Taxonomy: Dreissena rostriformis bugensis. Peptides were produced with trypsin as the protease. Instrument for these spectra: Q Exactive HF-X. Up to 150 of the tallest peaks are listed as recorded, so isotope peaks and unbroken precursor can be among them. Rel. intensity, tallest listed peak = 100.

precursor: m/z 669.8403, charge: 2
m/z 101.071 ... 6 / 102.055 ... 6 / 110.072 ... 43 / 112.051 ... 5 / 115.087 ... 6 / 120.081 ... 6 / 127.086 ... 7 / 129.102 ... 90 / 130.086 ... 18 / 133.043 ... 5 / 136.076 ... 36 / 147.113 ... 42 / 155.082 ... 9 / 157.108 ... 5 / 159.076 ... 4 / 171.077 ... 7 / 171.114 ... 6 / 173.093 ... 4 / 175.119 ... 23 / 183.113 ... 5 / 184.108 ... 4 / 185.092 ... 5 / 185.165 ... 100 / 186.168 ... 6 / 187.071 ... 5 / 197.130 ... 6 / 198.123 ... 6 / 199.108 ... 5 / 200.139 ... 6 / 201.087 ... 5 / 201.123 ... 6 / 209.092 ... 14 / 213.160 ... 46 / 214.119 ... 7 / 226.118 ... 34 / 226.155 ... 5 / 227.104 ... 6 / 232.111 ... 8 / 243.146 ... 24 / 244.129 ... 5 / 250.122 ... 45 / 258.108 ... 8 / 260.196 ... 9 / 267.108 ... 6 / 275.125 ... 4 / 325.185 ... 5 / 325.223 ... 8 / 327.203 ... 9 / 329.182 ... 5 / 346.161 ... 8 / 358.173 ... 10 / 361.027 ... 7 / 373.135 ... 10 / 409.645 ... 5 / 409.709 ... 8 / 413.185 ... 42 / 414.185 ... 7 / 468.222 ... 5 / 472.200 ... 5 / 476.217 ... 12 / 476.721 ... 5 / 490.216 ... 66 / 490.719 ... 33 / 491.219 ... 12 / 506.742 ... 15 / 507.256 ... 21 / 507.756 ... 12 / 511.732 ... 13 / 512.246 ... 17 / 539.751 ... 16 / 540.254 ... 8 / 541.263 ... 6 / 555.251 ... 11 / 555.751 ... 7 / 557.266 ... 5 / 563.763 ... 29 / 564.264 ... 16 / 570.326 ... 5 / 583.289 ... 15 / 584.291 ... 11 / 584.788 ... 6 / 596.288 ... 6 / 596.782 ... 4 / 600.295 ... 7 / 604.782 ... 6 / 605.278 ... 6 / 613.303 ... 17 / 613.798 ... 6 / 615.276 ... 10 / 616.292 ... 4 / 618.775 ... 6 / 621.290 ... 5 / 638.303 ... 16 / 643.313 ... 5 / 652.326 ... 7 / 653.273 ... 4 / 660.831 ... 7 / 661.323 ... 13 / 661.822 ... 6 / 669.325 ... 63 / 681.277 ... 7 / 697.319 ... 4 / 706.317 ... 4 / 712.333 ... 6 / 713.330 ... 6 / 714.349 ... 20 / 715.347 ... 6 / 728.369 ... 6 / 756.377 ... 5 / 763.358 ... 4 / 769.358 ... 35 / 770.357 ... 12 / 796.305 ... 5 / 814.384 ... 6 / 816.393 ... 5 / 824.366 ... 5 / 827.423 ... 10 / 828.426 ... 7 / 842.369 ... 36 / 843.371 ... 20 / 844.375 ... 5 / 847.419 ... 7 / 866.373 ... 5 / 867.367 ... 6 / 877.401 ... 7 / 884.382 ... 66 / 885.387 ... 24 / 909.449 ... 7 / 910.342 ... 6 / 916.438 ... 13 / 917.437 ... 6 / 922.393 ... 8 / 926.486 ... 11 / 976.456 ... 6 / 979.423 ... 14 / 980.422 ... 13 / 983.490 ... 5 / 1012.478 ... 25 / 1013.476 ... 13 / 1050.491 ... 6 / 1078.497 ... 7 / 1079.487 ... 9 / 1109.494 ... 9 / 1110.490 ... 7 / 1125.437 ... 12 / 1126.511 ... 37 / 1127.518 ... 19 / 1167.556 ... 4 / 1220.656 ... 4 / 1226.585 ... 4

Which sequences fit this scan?
LVNKDGEAVYCK
ID confidence: 0.99

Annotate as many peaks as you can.
102.055: imm(E); 129.102: y1-18; 130.086: y1-17; 136.076: imm(Y); 147.113: y1; 159.076: int(GE-28); 171.114: int(AV); 173.093: int(EA-28); 185.165: a2; 186.168: a2 isotope; 187.071: int(GE); 201.087: int(EA); 213.160: b2; 214.119: int(VN); 232.111: y2-18; 243.146: int(NK); 244.129: int(KD); 250.122: y2; 258.108: int(GEA); 327.203: b3; 358.173: int(NKD); 373.135: int(DGEA); 413.185: y3; 414.185: y3 isotope; 506.742: y9(2+); 555.251: y10-17(2+); 555.751: y10-17(2+) isotope; 563.763: y10(2+); 564.264: y10(2+) isotope; 570.326: b5; 583.289: y5; 584.291: y5 isotope; 596.782: b11(2+); 604.782: y11-17(2+); 605.278: y11-17(2+) isotope; 613.303: y11(2+); 660.831: parent-18(2+); 661.323: parent-17(2+); 661.822: parent-17(2+) isotope; 712.333: y6; 769.358: y7; 770.357: y7 isotope; 827.423: b8; 828.426: b8 isotope; 866.373: y8-18; 884.382: y8; 885.387: y8 isotope; 926.486: b9; 1012.478: y9; 1013.476: y9 isotope; 1109.494: y10-17; 1110.490: y10-17 isotope; 1126.511: y10; 1127.518: y10 isotope

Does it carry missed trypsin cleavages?
1 altogether: after K4.